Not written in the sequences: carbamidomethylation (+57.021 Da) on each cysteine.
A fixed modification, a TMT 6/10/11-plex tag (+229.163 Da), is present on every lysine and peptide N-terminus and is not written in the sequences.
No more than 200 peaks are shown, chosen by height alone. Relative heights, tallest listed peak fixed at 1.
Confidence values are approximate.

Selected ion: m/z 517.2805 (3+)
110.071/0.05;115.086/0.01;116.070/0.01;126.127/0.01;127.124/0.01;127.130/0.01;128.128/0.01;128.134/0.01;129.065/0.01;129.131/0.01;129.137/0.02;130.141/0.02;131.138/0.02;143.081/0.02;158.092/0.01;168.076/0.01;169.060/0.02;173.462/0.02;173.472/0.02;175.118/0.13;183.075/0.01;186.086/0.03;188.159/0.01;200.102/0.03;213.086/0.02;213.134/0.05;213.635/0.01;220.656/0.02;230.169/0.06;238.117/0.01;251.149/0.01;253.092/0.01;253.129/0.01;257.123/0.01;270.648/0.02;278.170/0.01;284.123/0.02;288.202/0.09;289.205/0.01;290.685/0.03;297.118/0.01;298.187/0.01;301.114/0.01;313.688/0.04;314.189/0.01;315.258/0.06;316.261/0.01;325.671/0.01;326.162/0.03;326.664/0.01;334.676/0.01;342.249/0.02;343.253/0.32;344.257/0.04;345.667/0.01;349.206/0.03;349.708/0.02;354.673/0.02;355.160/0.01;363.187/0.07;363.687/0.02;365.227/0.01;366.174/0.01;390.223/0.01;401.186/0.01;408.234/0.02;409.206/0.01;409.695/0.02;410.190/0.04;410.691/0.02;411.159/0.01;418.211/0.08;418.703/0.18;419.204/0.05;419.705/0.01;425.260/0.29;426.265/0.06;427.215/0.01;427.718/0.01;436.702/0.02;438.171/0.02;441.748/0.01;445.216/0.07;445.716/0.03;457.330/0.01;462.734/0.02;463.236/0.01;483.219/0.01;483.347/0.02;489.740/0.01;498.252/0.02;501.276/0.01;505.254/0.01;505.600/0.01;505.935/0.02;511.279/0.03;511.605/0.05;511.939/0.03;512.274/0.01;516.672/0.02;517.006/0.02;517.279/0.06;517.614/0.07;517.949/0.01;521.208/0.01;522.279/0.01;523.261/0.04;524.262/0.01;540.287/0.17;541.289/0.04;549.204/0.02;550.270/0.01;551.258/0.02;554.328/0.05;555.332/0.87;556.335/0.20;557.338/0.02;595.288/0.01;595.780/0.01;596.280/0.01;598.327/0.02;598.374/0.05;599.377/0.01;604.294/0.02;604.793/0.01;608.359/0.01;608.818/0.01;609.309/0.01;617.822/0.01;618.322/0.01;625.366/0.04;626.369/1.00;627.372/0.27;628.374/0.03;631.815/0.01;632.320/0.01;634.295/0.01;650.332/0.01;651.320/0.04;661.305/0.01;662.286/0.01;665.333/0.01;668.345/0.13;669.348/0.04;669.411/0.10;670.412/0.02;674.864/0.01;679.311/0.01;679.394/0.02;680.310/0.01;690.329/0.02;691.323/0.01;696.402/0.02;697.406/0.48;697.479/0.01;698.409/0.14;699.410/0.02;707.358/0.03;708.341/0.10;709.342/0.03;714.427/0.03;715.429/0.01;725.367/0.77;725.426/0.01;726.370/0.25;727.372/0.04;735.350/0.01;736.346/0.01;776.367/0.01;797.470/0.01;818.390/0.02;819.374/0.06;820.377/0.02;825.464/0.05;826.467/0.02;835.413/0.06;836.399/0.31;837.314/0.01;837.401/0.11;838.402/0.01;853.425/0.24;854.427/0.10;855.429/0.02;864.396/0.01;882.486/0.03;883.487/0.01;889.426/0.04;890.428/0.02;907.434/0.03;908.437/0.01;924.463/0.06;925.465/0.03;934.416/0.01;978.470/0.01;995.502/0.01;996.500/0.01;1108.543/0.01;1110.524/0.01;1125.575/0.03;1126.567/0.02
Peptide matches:
1. LPDAAQGQDHLR [secure, 99%]
Monoisotopic mass: 1548.8211 Da
Mass error: -0.9 ppm
Cleavages seen: 11 of 11
Source protein: Peroxidase (CTHT_0054130, G0SBM7)
Taxon: Chaetomium thermophilum
Residues whose order the peaks leave open: none
Fragment assignments:
110.071	immonium H
115.086	internal AA-CO
126.127	tag reporter
127.124	tag reporter
127.130	tag reporter
128.128	tag reporter
128.134	tag reporter
129.131	tag reporter
129.137	tag reporter
130.141	tag reporter
131.138	tag reporter
143.081	internal AA
158.092	y1-NH3
175.118	y1
186.086	internal QG
200.102	internal AQ
213.086	internal PD
213.134	y3²⁺
213.635	y3²⁺+i
230.169	cleaved tag
251.149	internal HL
253.092	internal DH
257.123	internal AQG
270.648	y4²⁺
284.123	internal PDA
288.202	y2
289.205	y2+i
301.114	internal GQD
315.258	a1
316.261	a1+i
325.671	y5-H2O²⁺
326.162	y5-NH3²⁺
326.664	y5-NH3²⁺+i
334.676	y5²⁺
343.253	b1
344.257	b1+i
354.673	y6-NH3²⁺
355.160	internal PDAA
363.187	y6²⁺
363.687	y6²⁺+i
366.174	internal DHL
408.234	y3-NH3
418.211	y7-H2O²⁺
418.703	y7-NH3²⁺
419.204	y7-NH3²⁺+i
419.705	y7-NH3²⁺+2i
425.260	y3
426.265	y3+i
427.215	y7²⁺
427.718	y7²⁺+i
438.171	internal GQDH
462.734	y8²⁺
463.236	y8²⁺+i
483.219	internal PDAAQ
489.740	y9-NH3²⁺
498.252	y9²⁺
511.279	precursor-H2O³⁺
511.605	precursor-NH3³⁺
511.939	precursor-NH3³⁺+i
512.274	precursor-NH3³⁺+2i
517.279	precursor³⁺
517.614	precursor³⁺+i
517.949	precursor³⁺+2i
522.279	y4-H2O
523.261	y4-NH3
524.262	y4-NH3+i
540.287	y4
541.289	y4+i
555.332	b3
556.335	b3+i
557.338	b3+2i
595.288	y11-H2O²⁺
595.780	y11-NH3²⁺
596.280	y11-NH3²⁺+i
598.374	a4
599.377	a4+i
604.294	y11²⁺
604.793	y11²⁺+i
608.359	b4-H2O
626.369	b4
627.372	b4+i
628.374	b4+2i
631.815	b10²⁺
632.320	b10²⁺+i
650.332	y5-H2O
651.320	y5-NH3
668.345	y5
669.348	y5+i
669.411	a5
670.412	a5+i
679.394	b5-H2O
697.406	b5
698.409	b5+i
699.410	b5+2i
707.358	y6-H2O
708.341	y6-NH3
709.342	y6-NH3+i
725.367	y6
726.370	y6+i
727.372	y6+2i
797.470	a6
825.464	b6
826.467	b6+i
835.413	y7-H2O
836.399	y7-NH3
837.401	y7-NH3+i
838.402	y7-NH3+2i
853.425	y7
854.427	y7+i
855.429	y7+2i
882.486	b7
883.487	b7+i
907.434	y8-NH3
908.437	y8-NH3+i
924.463	y8
925.465	y8+i
978.470	y9-NH3
995.502	y9
996.500	y9+i
1108.543	b9-NH3
1110.524	y10
1125.575	b9

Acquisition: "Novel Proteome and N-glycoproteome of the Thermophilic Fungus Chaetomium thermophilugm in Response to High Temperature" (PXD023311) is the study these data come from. Taxon: Thermochaetoides thermophila. Conditions of this sample: strain: CGMCC 3.17990; material: mycelium; medium: CCM medium; time: 3 days growth; temperature: 30, 50 and 55 °C mixed in one TMT set; fraction: 12. Proteins were proteolysed with trypsin. Note that the data were acquired on Q Exactive Plus with HCD fragmentation.